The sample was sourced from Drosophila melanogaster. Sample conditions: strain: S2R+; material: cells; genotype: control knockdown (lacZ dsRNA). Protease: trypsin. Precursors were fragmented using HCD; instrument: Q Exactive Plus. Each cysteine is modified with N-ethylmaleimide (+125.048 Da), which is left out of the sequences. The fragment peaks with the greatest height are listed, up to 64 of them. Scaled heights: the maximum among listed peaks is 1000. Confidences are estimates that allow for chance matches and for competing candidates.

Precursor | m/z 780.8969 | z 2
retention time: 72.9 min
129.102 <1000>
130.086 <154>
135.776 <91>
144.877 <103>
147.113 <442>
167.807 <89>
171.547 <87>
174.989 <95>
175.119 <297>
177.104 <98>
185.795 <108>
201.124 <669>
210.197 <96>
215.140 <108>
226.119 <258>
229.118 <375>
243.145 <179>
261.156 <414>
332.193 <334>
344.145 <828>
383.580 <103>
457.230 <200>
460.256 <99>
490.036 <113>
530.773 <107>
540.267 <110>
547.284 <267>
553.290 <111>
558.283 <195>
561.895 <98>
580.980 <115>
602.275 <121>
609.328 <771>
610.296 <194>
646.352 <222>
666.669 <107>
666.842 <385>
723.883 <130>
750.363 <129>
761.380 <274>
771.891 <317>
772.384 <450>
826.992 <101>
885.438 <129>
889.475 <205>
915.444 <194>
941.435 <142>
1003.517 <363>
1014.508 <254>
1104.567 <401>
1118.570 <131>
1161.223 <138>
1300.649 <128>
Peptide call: DLDLTNKDVSQANK [0.99]
Modifications: none | Chemical formula: C64H109N19O26 | Calculated monoisotopic mass: 1559.7791 Da | Mass error: +0.1 ppm | Share of listed intensity explained: 74% | Observed mass: 1559.779 Da | Stretches of unproven order: D1-L2
Fragment assignments:
- y(1)-H2O, 129.102
- b(3), 344.145
- y(11)^2+, 609.328
- a(2), 201.124
- prec-NH3^2+, 772.384
- y(1), 147.113
- y(2), 261.156
- y(10), 1104.567
- y(12)^2+, 666.842
- b(2), 229.118
- y(9), 1003.517
- y(3), 332.193
- prec-H2O^2+, 771.891
- y(7), 761.380
- y(5), 547.284
- b(9), 1014.508
- y(6), 646.352
- y(8), 889.475
- b(4), 457.230
- b(5), 558.283
- b(8), 915.444
- y(2)-H2O, 243.145
- y(1)-NH3, 130.086
- b(12), 1300.649
- b(5)-H2O, 540.267
- internal LT, 215.140
- y(4), 460.256